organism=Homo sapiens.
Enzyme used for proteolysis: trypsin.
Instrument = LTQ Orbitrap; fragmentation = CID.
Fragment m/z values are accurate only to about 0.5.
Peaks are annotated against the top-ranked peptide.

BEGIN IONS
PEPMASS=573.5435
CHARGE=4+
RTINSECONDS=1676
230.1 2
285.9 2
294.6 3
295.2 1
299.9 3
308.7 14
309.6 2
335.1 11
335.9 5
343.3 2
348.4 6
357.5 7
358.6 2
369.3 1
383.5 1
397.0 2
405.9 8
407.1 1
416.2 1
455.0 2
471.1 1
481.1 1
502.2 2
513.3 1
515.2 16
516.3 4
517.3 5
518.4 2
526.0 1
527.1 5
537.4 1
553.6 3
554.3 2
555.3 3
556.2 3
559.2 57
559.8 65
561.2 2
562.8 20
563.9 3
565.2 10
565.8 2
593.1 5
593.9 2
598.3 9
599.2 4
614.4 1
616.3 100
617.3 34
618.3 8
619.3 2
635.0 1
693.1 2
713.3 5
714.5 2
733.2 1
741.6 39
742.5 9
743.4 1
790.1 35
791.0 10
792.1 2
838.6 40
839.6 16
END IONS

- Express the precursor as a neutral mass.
  M = (m/z − 1.00728) × 4 = 2290.145 Da.

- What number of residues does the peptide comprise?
  The peptide has 22 residues.

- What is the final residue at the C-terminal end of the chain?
  Residue: lysine (K).

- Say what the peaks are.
  b6^2 308.7
b8^2 405.9
b5 515.2
b5+i 516.3
y5 559.2
b6 616.3
b6+i 617.3
y13^2 693.1
b7 713.3
b7+i 714.5
y14^2 741.6
y15^2 790.1
y16^2 838.6

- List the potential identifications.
  * TKADVTPPPDGSTTHNLEVSPK | near certain, 99%

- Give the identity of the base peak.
  The signal at m/z 616.3 corresponds to b6, namely the first 6 residues (TKADVT), charge 1+.

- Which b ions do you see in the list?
  b5, b6, b7 and b8.